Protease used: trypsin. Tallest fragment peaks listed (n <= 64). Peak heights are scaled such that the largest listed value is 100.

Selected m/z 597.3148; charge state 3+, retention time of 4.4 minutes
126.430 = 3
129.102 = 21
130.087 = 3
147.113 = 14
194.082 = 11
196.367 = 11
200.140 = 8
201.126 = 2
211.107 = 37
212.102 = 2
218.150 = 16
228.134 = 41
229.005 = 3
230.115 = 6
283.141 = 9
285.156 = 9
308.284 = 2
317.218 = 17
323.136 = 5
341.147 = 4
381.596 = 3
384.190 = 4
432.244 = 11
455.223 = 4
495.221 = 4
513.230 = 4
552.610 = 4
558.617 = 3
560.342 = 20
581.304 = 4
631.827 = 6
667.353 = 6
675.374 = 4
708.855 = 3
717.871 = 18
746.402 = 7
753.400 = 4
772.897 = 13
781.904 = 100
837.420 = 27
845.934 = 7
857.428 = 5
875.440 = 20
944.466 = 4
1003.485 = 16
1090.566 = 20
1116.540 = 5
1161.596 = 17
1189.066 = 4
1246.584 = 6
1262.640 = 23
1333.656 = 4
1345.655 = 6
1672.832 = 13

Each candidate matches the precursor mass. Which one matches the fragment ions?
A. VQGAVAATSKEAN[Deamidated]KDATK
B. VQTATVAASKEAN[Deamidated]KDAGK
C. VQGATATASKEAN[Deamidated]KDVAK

VQGATATASKEAN[Deamidated]KDVAK, candidate C.

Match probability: 99%
Assigned peaks: [(129.102, "y1-H2O"), (130.087, "y1-NH3"), (147.113, "y1"), (200.140, "a2"), (201.126, "y2-NH3"), (211.107, "b2-NH3"), (212.102, "internal-GAT-H2O"), (218.150, "y2"), (228.134, "b2"), (230.115, "internal-GAT"), (285.156, "b3"), (317.218, "y3"), (432.244, "y4"), (560.342, "y5"), (581.304, "y11++"), (631.827, "y12++"), (667.353, "y13++"), (675.374, "y6"), (717.871, "y14++"), (746.402, "y7"), (753.400, "y15++"), (772.897, "y16-H2O++"), (781.904, "y16++"), (837.420, "y17-NH3++"), (845.934, "y17++"), (857.428, "y8-H2O"), (875.440, "y8"), (1090.566, "y10"), (1161.596, "y11"), (1262.640, "y12"), (1672.832, "y17-H2O")]